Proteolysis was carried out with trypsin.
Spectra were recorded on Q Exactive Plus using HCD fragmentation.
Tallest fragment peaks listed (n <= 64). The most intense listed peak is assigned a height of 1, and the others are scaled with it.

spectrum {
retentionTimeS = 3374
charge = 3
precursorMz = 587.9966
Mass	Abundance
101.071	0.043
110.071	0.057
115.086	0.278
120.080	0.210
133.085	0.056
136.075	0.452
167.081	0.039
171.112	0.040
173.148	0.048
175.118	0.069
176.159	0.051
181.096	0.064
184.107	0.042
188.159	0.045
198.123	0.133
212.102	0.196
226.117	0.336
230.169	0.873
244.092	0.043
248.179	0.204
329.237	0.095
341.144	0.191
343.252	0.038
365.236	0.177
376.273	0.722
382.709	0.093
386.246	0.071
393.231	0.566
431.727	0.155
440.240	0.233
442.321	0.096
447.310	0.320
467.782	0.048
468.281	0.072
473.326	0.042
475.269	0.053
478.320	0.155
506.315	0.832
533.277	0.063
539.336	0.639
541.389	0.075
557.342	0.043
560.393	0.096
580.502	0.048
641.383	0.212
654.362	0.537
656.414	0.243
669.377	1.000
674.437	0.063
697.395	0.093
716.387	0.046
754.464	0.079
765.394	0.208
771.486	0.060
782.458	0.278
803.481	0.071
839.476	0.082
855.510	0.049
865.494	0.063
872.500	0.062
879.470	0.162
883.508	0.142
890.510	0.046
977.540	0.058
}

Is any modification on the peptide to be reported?
Yes, modified as follows: a TMT 6/10/11-plex tag on the N-terminus and a TMT 6/10/11-plex tag on K10.

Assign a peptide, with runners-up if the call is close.
[TMT6plex]-YLYLTPQDYK[TMT6plex] (very high, 99%)

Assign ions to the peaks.
101.07,imm. Q
136.08,imm. Y
198.12,int. PQ-CO
226.12,int. PQ
230.17,tag ion
244.09,int. QD
341.14,int. PQD
365.24,a1
376.27,y1
382.71,y4-H2O^2
393.23,b1
431.73,y5-NH3^2
440.24,y5^2
478.32,a2
506.32,b2
539.34,y2
641.38,a3
654.36,y3
669.38,b3
754.46,a4
765.39,y4-NH3
782.46,b4
855.51,a5
865.49,b5-H2O
879.47,y5
883.51,b5

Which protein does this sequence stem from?
Acetyl-CoA carboxylase 1 (Acaca, Q5SWU9), residues 1749 to 1758.

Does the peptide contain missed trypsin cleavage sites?
There are none.